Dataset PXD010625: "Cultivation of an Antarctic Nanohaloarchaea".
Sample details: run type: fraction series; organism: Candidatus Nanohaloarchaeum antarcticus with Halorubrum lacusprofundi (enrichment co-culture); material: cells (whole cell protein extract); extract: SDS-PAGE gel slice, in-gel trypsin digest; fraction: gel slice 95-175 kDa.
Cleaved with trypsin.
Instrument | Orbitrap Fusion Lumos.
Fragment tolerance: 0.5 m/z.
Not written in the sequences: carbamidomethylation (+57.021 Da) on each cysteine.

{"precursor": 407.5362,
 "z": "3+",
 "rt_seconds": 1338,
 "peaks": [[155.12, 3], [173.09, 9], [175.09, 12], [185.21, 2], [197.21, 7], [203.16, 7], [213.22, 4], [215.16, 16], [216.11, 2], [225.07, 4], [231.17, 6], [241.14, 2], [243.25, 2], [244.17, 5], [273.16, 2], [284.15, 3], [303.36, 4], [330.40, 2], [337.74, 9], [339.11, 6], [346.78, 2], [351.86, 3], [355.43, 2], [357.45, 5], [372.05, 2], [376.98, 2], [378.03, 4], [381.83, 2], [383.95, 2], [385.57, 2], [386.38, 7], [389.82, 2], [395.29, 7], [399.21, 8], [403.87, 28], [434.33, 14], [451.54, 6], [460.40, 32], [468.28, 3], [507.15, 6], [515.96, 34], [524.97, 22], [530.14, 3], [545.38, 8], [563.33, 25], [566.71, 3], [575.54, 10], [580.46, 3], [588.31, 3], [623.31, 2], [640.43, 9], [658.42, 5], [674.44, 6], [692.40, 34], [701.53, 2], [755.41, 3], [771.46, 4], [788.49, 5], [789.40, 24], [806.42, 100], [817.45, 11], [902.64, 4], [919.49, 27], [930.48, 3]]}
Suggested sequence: ATEINEEMKR
Match confidence: 99%
Also possible: none in contention
Cleavages seen: 9 of 9; Precursor neutral mass: 1219.587 Da; Order not shown by the fragments: none
Ions assigned: 155.12 = b2-18, 173.09 = b2, 175.09 = y1, 284.15 = b3-18, 303.36 = y2, 337.74 = y5-18^2, 346.78 = y5^2, 403.87 = y6^2, 434.33 = y3, 460.40 = y7^2, 515.96 = y8-18^2, 524.97 = y8^2, 545.38 = y4-18, 563.33 = y4, 575.54 = y9^2, 658.42 = b6, 692.40 = y5, 789.40 = y6-17, 806.42 = y6, 919.49 = y7